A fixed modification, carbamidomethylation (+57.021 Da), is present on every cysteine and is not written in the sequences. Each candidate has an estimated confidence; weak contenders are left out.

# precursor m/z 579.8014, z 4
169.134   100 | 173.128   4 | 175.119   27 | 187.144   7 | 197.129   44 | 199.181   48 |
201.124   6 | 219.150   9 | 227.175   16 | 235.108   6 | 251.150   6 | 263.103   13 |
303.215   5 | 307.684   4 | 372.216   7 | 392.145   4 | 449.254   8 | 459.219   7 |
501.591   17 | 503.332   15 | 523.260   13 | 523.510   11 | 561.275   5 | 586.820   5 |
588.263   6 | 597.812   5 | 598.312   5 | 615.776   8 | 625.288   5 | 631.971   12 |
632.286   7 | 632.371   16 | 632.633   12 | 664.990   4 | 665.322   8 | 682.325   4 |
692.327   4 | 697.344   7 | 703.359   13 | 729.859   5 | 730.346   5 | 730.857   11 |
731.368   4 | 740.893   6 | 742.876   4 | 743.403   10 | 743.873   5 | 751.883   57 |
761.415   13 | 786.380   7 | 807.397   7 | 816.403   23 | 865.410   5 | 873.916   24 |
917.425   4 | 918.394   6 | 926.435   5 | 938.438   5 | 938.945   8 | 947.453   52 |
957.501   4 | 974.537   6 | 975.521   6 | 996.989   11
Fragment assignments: -
Ranked matches: no confident match

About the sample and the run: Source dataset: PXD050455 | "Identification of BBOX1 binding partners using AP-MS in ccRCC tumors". The material is from Homo sapiens. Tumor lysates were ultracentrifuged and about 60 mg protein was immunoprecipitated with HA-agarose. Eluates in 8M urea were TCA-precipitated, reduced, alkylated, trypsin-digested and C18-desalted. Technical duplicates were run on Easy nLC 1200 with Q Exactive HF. The sample: material: cell-derived xenograft tumor; extract: HA-agarose immunoprecipitate, tryptic digest. The protease here was trypsin. Fragmentation was carried out by HCD, with Q Exactive HF as the instrument.